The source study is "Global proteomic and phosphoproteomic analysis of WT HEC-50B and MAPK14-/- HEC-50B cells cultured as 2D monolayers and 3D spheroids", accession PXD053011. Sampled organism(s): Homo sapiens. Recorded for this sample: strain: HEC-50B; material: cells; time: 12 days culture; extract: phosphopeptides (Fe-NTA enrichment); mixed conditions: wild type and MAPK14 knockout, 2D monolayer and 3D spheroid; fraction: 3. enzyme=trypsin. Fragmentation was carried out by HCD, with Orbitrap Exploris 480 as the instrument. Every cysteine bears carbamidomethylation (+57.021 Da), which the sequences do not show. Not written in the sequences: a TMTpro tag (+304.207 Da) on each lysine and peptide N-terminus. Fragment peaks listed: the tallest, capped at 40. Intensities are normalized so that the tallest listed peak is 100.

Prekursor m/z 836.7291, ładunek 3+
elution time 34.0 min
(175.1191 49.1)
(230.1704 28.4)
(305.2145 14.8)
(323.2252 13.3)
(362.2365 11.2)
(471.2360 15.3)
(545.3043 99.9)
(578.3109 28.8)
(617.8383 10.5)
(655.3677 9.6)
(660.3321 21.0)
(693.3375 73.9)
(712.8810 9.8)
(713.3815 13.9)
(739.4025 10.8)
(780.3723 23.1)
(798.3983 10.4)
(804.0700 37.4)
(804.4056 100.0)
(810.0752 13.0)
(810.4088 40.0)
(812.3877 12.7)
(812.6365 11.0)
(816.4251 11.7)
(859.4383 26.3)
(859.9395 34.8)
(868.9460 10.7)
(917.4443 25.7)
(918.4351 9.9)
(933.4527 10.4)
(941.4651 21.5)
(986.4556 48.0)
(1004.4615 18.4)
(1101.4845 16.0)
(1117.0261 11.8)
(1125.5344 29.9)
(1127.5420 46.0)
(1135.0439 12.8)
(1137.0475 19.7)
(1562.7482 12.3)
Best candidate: GTDDSPKDS[+79.9663]QEDLQER
P(correct): 99%
Mods: phosphorylation on S9
Calculated monoisotopic mass: 2507.1674 Da
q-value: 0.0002
Neutral mass: 2507.165 Da
Residues the ladder does not order: T2-D3, P6-K7, S9-E11, L13-E15
Annotation:
  175.1191 y1
  305.2145 whole tag
  362.2365 b1
  545.3043 y4
  578.3109 b3
  655.3677 b7^2+
  660.3321 y5
  693.3375 b4
  712.8810 b8^2+
  713.3815 b8^2+ isotope
  780.3723 b5
  804.0700 p-H3PO4^3+
  804.4056 p-H3PO4^3+ isotope
  812.3877 int. PKDS[+79.9663]
  859.4383 y12-H3PO4^2+
  859.9395 y12-H3PO4^2+ isotope
  933.4527 b12-H3PO4^2+
  986.4556 y8-H3PO4
  1101.4845 y9-H3PO4